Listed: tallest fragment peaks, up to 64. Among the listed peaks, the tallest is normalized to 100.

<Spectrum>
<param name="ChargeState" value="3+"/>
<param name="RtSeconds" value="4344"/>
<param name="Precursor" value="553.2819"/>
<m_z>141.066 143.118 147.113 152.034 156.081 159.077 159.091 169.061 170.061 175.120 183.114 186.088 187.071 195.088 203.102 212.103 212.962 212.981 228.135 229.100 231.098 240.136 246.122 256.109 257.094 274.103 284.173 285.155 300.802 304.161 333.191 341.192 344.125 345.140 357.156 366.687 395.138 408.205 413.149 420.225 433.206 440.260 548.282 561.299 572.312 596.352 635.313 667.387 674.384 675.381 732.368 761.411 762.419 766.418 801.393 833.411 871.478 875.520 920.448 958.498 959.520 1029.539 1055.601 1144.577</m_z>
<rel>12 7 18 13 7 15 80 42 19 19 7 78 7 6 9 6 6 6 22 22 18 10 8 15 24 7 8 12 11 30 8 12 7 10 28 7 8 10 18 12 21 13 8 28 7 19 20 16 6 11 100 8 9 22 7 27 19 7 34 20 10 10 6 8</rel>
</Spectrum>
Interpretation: GQVASADASGFAGVVGHK
Reliability: confident, 99%
PTMs: none
Mass error: +1.1 ppm
Intensity explained: 28%
Protein: Peroxisomal multifunctional enzyme type 2 (Hsd17b4, P97852)
Organism: Rattus norvegicus
Peak identities: 147.113 is y1; 169.061 is b2-NH3; 186.088 is b2; 228.135 is internal-AGV; 274.103 is internal-SAD; 284.173 is y2; 285.155 is b3; 341.192 is y3; 345.140 is internal-ASAD; 440.260 is y4; 596.352 is y6; 667.387 is y7; 871.478 is y9; 958.498 is y10; 1029.539 is y11; 1144.577 is y12

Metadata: Species of origin: Rattus norvegicus. Enzyme used for proteolysis: trypsin. Fragmentation by HCD; spectra measured on Q Exactive.